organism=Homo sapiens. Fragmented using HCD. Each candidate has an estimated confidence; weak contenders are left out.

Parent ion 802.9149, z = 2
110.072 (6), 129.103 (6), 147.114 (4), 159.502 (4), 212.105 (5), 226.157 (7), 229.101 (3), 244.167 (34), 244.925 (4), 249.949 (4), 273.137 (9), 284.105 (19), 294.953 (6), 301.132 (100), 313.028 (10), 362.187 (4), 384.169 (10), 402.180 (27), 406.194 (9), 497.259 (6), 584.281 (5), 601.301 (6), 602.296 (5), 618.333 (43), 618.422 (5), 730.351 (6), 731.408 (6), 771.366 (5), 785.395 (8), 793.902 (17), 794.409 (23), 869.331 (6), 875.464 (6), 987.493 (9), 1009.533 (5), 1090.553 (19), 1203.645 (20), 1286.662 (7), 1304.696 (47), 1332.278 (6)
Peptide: YHTLSQGSLPNYPK - 99%
Formula: C73H109N19O22
Error: +9.8 ppm
Bonds covered: 9 of 13
Marked peaks:
ion	m/z
imm. H	110.072
y1-H2O	129.103
y1	147.114
int(PN)	212.105
y2-H2O	226.157
y2	244.167
a2	273.137
b2	301.132
b3-H2O	384.169
b3	402.180
b4-H2O	497.259
b5-H2O	584.281
y5-NH3	601.301
b5	602.296
y5	618.333
b6	730.351
y6	731.408
precursor-H2O++	793.902
precursor-NH3++	794.409
y8	875.464
b9	987.493
y10	1090.553
y11	1203.645
y12-H2O	1286.662
y12	1304.696